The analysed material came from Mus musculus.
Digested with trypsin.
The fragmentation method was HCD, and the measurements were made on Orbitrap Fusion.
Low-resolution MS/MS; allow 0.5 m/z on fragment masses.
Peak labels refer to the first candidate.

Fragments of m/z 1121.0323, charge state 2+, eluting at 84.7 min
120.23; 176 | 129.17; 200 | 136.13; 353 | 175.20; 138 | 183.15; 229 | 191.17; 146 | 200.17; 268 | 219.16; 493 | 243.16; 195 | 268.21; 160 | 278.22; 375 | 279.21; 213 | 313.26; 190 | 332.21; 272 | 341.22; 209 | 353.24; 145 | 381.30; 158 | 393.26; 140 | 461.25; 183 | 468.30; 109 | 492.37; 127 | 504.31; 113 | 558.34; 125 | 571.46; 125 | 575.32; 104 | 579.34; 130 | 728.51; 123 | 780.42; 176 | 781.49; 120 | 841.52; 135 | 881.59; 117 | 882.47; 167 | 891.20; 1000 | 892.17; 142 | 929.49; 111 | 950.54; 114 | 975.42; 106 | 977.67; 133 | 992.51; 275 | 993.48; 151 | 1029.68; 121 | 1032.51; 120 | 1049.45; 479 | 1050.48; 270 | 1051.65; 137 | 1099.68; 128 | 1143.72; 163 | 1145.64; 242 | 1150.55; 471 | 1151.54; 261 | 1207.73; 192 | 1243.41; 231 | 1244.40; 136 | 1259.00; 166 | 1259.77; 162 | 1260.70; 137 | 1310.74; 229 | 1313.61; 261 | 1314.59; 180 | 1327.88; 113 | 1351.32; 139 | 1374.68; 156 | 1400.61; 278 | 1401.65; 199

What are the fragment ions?
120.23 is imm F, 136.13 is imm Y, 175.20 is y1, 191.17 is a2, 219.16 is b2, 278.22 is y2, 332.21 is b3, 393.26 is y3, 461.25 is b4, 492.37 is y4, 558.34 is b5, 579.34 is y5, 728.51 is b7, 780.42 is y7, 841.52 is b8, 891.20 is y17^2, 975.42 is y9-NH3, 992.51 is y9, 993.48 is y9 13C, 1049.45 is y10, 1050.48 is y10 13C, 1150.55 is y11, 1151.54 is y11 13C, 1313.61 is y12, 1314.59 is y12 13C, 1400.61 is y13, 1401.65 is y13 13C

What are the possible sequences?
AFLEPLGLSYTGPDNSSVDCR (99%)

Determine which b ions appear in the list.
b2, b3, b4, b5, b7 and b8.